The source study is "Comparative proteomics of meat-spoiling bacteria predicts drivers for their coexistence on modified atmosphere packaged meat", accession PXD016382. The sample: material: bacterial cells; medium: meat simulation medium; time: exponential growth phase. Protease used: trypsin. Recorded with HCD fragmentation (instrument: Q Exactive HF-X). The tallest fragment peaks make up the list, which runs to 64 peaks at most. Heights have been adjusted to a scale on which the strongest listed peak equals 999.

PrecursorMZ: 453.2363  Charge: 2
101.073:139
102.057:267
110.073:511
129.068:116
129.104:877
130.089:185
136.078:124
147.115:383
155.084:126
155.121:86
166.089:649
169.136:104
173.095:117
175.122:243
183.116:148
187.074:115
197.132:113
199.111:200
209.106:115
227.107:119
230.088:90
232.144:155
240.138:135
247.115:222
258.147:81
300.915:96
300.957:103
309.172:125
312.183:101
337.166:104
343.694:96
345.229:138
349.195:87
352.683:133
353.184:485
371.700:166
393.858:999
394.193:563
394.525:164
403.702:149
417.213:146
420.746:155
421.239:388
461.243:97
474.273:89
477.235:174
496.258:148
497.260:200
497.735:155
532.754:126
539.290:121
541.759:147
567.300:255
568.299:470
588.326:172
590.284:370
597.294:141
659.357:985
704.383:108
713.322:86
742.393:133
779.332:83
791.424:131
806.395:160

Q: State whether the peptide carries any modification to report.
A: Yes; oxidation on M2.

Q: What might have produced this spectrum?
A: VM[Oxidation]ANEIGR (near certain)

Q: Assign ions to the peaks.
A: y(1) at 175.122; y(2) at 232.144; y(3) at 345.229; y(4) at 474.273; y(5) at 588.326; y(6) at 659.357; y(7) at 806.395; y(7)++ at 403.702; b(2) at 247.115; y(7)-CH4SO at 742.393; y(7)-CH4SO++ at 371.700; b(2)-CH4SO at 183.116; precursor-CH4SO++ at 421.239; imm(E) at 102.057

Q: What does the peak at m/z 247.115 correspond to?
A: Identity of m/z 247.115: b(2) - the first 2 residues (VM), charge 1+.